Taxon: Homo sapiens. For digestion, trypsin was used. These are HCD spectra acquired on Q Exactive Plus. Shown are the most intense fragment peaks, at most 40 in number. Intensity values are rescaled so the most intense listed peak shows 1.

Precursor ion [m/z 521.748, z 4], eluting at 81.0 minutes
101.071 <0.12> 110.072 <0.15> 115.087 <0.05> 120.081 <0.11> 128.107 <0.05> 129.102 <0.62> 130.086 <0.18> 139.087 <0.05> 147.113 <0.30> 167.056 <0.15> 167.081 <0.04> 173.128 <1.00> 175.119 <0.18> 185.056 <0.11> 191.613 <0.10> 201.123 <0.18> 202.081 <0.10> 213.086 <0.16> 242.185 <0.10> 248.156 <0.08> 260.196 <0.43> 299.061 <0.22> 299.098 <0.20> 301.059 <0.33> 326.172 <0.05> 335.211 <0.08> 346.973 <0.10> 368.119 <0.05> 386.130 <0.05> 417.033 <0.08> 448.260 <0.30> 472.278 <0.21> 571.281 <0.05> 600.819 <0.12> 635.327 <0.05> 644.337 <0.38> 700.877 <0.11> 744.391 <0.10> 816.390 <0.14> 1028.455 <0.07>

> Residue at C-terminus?
The residue is lysine (K).

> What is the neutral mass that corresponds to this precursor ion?
2082.963 Da, where the mass equals 4 times (m/z − 1.00728).

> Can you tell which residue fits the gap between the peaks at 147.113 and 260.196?
The match is leucine or isoleucine (L/I): gap 113.083, residue mass 113.084.

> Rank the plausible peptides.
TVS[Phospho]DNSLSNSRGEGKPDLK (fairly confident, 95%)

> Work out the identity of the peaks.
173.128,a2
129.102,y1-H2O
260.196,y2
644.337,y12++
147.113,y1
472.278,y4
130.086,y1-NH3
201.123,b2
213.086,int. PD
600.819,y11++
700.877,y13++
202.081,int. NS
242.185,y2-H2O
744.391,y14++
635.327,y12-H2O++
368.119,b3
326.172,int. PDL

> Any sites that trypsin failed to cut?
Count: 1. Location: after R11.

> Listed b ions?
b2 and b3.